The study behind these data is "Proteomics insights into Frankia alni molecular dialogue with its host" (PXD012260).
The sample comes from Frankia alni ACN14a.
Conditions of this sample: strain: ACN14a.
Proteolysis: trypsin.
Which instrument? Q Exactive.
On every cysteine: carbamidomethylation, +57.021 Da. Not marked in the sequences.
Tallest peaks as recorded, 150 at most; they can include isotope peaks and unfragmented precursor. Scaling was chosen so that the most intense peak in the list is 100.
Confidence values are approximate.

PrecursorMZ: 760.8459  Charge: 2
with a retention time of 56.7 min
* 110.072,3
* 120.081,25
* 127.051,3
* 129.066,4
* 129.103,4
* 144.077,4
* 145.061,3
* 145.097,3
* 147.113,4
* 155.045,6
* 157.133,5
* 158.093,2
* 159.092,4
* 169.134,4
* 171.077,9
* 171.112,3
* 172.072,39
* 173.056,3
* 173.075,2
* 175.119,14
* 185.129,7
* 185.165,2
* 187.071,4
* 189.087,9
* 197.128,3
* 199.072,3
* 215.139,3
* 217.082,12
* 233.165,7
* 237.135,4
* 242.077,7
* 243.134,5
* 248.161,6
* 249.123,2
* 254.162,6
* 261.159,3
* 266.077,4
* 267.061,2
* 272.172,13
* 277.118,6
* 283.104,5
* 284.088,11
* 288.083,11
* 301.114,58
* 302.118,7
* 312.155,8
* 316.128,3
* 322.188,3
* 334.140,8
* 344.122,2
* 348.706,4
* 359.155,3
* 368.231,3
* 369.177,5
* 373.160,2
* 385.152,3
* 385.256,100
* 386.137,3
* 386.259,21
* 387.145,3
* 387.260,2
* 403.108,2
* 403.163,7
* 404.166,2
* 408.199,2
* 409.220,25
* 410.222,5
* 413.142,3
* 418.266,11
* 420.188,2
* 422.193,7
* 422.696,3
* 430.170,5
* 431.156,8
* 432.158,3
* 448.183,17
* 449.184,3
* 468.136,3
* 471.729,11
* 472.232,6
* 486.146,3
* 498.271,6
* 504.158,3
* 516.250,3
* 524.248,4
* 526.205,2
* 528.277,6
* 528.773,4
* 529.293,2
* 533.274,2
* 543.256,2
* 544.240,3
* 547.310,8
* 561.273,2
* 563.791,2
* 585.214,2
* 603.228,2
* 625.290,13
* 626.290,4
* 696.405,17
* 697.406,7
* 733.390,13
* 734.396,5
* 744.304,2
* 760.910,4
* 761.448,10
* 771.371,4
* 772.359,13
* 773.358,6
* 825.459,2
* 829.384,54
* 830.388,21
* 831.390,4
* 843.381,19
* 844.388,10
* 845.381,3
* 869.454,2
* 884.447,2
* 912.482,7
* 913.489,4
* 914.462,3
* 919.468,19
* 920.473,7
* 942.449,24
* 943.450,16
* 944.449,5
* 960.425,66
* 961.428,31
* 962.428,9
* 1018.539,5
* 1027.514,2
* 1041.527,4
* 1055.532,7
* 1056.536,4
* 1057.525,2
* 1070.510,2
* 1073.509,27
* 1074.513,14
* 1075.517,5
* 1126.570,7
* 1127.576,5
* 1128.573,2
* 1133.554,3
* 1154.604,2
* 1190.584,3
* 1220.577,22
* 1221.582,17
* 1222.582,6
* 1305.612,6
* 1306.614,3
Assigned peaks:
175.12,y1+
322.19,y2+
409.22,y3+
524.25,y4+
625.29,y5+
772.36,y6+
829.38,y7+
960.43,y8+
1073.51,y9+
1220.58,y10+
172.07,b2+
301.11,b3+
448.18,b4+
158.09,y1-NH3+
155.05,b2-NH3+
283.10,b3-H2O+
284.09,b3-NH3+
430.17,b4-H2O+
431.16,b4-NH3+
543.26,b5-H2O+
544.24,b5-NH3+
144.08,a2+
420.19,a4+
187.07,int(GE)
233.17,int(FI-CO)
249.12,int(FT)
261.16,int(FI)
277.12,int(EF)
316.13,int(GEF-H2O)
334.14,int(GEF)
120.08,imm(F)
173.08,b2+ isotope
302.12,b3+ isotope
410.22,y3+ isotope
432.16,b4-NH3+ isotope
449.18,b4+ isotope
626.29,y5+ isotope
773.36,y6+ isotope
830.39,y7+ isotope
831.39,y7+ 2nd isotope
961.43,y8+ isotope
962.43,y8+ 2nd isotope
1074.51,y9+ isotope
1075.52,y9+ 2nd isotope
1221.58,y10+ isotope
1222.58,y10+ 2nd isotope
Suggested sequence: NGEFIMGFTDSFR
Certainty: firm, 99%
Modified residues: none; Formula: C68H97N17O21S; Theoretical neutral mass: 1519.6766 Da; Cleavages seen: 11 of 12; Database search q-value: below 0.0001; Protein's organism: Frankia alni
Further peaks fit a co-eluting peptide: TDDGDVWWEGLTK (2+, m/z 761.35): y1+ 147.11, b2+ 217.08, y2+ 248.16, y4+ 418.27, b5+ 504.16, y5+ 547.31, b6+ 603.23, y6+ 733.39, y7+ 919.47, y8+ 1018.54, y10+ 1190.58, y11+ 1305.61